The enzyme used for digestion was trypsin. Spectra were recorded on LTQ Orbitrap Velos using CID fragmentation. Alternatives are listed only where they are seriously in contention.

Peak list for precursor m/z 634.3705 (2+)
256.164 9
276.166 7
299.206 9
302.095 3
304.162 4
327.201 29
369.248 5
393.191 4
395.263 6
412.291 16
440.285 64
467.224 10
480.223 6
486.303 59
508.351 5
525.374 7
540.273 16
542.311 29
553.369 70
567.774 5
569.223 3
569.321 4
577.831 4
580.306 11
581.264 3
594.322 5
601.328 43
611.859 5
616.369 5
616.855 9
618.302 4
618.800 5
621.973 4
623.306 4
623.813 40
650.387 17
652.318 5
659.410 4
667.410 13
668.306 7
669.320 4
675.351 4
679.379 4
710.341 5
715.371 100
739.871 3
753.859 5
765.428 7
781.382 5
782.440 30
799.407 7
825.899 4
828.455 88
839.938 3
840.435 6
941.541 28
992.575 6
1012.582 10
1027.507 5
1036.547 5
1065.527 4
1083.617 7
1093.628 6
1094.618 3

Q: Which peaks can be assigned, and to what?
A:
276.17  y2
486.30  y4
601.33  y5
715.37  y6
828.46  y7
941.54  y8
1012.58  y9
1083.62  y10
542.31  y10++
577.83  y11++
256.16  b3
327.20  b4
440.29  b5
553.37  b6
667.41  b7
782.44  b8
992.58  b10
1093.63  b11
569.32  y11-NH3++
650.39  b7-NH3
299.21  a4
412.29  a5
525.37  a6
369.25  AALL internal

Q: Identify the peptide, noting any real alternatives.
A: IAAALLNDPLTR
Est. probability: 99%

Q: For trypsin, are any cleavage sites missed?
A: No missed cleavages.

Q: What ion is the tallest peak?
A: The ion y6 gives the peak at m/z 715.371; it corresponds to the last 6 residues (NDPLTR), charge 1+.

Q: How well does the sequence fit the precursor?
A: Using the theoretical m/z of 634.3721, one obtains an error of -2.5 ppm.

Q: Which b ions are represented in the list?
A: b3, b4, b5, b6, b7, b8, b10 and b11.